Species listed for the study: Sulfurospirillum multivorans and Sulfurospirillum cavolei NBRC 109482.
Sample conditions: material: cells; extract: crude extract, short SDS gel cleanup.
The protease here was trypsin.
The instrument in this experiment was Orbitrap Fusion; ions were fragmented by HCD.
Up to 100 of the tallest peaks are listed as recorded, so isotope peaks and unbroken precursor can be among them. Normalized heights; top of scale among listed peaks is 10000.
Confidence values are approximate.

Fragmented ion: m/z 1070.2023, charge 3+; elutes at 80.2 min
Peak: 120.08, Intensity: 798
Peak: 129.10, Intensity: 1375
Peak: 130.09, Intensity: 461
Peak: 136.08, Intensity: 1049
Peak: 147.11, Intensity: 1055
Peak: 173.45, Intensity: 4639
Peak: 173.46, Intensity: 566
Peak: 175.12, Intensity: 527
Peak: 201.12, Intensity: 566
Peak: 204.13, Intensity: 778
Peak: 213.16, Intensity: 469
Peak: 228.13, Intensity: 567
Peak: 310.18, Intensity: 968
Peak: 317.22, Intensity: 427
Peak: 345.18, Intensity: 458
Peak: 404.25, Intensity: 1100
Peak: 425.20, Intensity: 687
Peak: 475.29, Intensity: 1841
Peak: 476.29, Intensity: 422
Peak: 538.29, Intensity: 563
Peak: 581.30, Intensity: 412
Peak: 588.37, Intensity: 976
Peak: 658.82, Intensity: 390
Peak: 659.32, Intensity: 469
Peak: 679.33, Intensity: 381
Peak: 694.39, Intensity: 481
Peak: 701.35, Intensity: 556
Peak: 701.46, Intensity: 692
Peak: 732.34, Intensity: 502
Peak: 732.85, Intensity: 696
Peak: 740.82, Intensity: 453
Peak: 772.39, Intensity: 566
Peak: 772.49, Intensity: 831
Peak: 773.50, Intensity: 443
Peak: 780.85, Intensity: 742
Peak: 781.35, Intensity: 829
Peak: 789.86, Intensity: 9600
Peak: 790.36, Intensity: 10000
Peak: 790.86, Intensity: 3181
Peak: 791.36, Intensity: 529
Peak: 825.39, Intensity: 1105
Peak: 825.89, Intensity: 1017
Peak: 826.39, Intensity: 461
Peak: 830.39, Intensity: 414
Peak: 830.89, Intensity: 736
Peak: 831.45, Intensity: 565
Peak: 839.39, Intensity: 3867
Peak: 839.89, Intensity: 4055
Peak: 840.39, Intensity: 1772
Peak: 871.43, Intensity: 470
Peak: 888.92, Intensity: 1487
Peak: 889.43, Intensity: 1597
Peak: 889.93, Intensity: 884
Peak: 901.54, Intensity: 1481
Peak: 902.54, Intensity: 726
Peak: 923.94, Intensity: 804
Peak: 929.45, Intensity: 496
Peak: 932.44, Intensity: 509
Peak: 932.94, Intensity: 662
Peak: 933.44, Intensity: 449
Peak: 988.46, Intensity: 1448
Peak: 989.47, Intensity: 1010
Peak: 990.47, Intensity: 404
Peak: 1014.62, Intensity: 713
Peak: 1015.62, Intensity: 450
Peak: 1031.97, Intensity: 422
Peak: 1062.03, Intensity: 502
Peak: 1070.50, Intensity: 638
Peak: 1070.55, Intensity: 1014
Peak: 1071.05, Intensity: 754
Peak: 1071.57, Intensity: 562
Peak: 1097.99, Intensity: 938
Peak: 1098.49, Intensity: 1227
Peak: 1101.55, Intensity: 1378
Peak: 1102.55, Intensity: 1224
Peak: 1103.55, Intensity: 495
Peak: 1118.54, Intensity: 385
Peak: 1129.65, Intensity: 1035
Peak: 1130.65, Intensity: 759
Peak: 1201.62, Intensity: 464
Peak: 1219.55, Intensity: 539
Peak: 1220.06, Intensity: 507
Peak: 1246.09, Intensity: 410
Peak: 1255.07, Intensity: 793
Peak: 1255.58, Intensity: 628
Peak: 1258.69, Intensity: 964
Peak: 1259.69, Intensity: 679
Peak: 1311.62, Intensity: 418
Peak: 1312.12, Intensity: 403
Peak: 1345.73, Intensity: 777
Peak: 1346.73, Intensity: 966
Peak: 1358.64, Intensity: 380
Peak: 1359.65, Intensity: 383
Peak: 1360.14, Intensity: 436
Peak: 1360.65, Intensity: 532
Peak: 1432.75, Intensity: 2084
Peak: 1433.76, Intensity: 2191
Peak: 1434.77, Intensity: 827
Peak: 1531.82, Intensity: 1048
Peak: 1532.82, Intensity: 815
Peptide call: VSSAVHIHGDETTEDVVSSEDIEALIASLGK, very strong
Modifications: none
Elemental formula: C136H222N36O53
Theoretical neutral mass: 3207.5783 Da
Bonds covered: 21 of 30
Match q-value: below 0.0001
Taxon: Sulfurospirillum multivorans
Measured neutral mass: 3207.585 Da
Fragment ions: {"790.36": "b15²⁺ 13C", "789.86": "b15²⁺", "839.89": "b16²⁺ 13C", "839.39": "b16²⁺", "790.86": "b15²⁺ 13C2", "1433.76": "y14 13C", "1432.75": "y14", "475.29": "y5", "840.39": "b16²⁺ 13C2", "889.43": "b17²⁺ 13C", "888.92": "b17²⁺", "901.54": "y9", "129.10": "y1-H2O", "1098.49": "b21²⁺ 13C", "404.25": "y4", "147.11": "y1", "1531.82": "y15", "1129.65": "y11", "588.37": "y6", "1258.69": "y12", "1097.99": "b21²⁺", "889.93": "b17²⁺ 13C2", "772.49": "y8", "781.35": "b15-H2O²⁺ 13C", "1434.77": "y14 13C2", "1532.82": "y15 13C", "204.13": "y2", "1130.65": "y11 13C", "780.85": "b15-H2O²⁺", "830.89": "b16-H2O²⁺ 13C", "902.54": "y9 13C", "1014.62": "y10", "732.85": "b14²⁺ 13C", "701.46": "y7", "1259.69": "y12 13C", "932.94": "b18²⁺ 13C", "201.12": "int SL", "831.45": "b8", "791.36": "b15²⁺ 13C3", "932.44": "b18²⁺", "732.34": "b14²⁺", "694.39": "b7", "659.32": "b13-H2O²⁺ 13C", "130.09": "y1-NH3", "345.18": "b4", "1015.62": "y10 13C", "933.44": "b18²⁺ 13C2", "773.50": "y8 13C", "317.22": "y3", "476.29": "y5 13C", "830.39": "b16-H2O²⁺", "581.30": "b6", "658.82": "b13-H2O²⁺", "1358.64": "b26-H2O²⁺"}